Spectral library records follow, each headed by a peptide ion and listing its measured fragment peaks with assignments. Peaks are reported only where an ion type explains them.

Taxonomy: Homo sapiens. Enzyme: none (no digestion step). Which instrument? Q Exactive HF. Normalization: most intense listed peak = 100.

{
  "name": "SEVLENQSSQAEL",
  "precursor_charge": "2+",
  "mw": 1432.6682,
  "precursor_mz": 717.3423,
  "peak_list": [[102.06, 14.1, "immonium E"], [132.10, 20.0, "y1+"], [173.09, 11.4, "int AE-CO"], [189.09, 17.9, "a2+"], [201.09, 35.3, "int AE"], [216.10, 11.4, "int QS"], [217.08, 80.5, "b2+"], [243.11, 9.9, "int NQ"], [243.13, 85.0, "y2-H2O+"], [261.14, 15.6, "y2+"], [316.15, 100.0, "b3+"], [332.18, 12.3, "y3+"], [342.20, 8.2, "int EVL"], [374.17, 10.8, "int SSQA"], [429.24, 31.1, "b4+"], [558.28, 33.1, "b5+"], [672.32, 12.5, "b6+"], [783.36, 10.9, "b7-NH3+"], [800.38, 36.3, "b7+"], [858.40, 14.8, "y8-H2O+"], [870.39, 12.0, "b8-NH3+"], [876.41, 9.7, "y8+"], [887.41, 30.9, "b8+"], [956.44, 16.2, "b9-H2O+"], [974.44, 8.2, "b9+"], [987.44, 8.6, "y9-H2O+"], [1084.50, 16.8, "b10-H2O+"], [1102.50, 18.0, "b10+"], [1156.52, 20.1, "b11-NH3+"], [1173.54, 32.1, "b11+"]]
}
Assignment confidence: 99%

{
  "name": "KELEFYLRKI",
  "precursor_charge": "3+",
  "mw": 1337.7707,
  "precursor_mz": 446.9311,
  "peak_list": [[120.08, 41.5, "immonium F"], [136.08, 56.6, "immonium Y"], [215.14, 26.3, "int EL-CO"], [240.13, 7.5, "b2-H2O+"], [241.12, 11.7, "b2-NH3+"], [243.13, 19.7, "int EL"], [371.23, 7.3, "b3+"], [372.18, 7.4, "int ELE"], [398.29, 7.1, "y3-H2O+"], [416.30, 33.2, "y3+"], [483.25, 18.0, "b4-NH3+"], [500.27, 19.7, "b4+"], [512.36, 7.3, "y4-NH3+"], [529.38, 95.3, "y4+"], [561.35, 7.5, "int YLRK"], [630.32, 13.9, "b5-NH3+"], [647.34, 24.2, "b5+"], [692.45, 100.0, "y5+"], [839.52, 94.0, "y6+"], [950.55, 27.4, "y7-H2O+"], [968.56, 72.6, "y7+"], [1079.59, 22.5, "b8+"], [1081.64, 35.2, "y8+"], [1190.66, 7.6, "b9-NH3+"], [1192.68, 40.7, "y9-H2O+"], [1210.69, 55.6, "y9+"], [1338.78, 48.0, "prec+"]]
}
Assignment confidence: 99%